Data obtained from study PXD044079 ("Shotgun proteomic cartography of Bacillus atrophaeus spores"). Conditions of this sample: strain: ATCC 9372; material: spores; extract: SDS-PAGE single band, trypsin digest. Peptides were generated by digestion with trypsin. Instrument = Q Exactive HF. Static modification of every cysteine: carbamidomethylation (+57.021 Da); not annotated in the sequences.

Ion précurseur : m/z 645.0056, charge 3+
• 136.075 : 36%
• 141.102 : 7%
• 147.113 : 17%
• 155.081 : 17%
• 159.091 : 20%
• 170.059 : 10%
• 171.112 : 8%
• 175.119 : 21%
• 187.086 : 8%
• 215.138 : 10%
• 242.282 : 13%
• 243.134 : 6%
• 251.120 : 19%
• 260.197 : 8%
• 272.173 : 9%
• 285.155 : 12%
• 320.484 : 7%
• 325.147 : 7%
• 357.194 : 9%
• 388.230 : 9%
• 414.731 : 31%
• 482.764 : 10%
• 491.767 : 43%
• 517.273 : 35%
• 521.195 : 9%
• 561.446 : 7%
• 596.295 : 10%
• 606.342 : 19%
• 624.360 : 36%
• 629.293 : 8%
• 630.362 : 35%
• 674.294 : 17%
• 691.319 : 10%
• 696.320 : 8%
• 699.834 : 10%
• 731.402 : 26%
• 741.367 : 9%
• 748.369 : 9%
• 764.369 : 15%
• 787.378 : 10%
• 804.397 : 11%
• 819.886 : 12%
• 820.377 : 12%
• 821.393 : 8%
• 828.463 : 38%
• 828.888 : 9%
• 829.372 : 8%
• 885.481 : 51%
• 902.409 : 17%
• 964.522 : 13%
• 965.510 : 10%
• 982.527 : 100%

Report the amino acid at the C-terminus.
R, arginine.

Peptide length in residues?
17 amino acid residues.

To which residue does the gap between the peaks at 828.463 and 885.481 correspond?
The spacing of 57.018 matches glycine (G), whose residue mass is 57.021.

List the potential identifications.
LWGYNGLFPGPTIEVNR (prob. 0.98)

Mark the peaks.
982.527: y9+ | 885.481: y8+ | 491.767: y9++ | 828.463: y7+ | 136.075: Imm-Y | 630.362: y5+ | 517.273: y4+ | 414.731: y7++ | 731.402: y6+ | 175.119: y1+ | 159.091: Imm-W | 155.081: internal-PG | 674.294: b6-NH3+ | 964.522: y9-H2O+ | 285.155: internal-NGL | 804.397: b7+ | 787.378: b7-NH3+ | 482.764: y9-H2O++ | 215.138: internal-TI | 965.510: y9-NH3+ | 691.319: b6+ | 388.230: y3+ | 272.173: a2+ | 357.194: b3+ | 171.112: internal-GL | 243.134: internal-IE

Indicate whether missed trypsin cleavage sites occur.
Missed cleavages: none.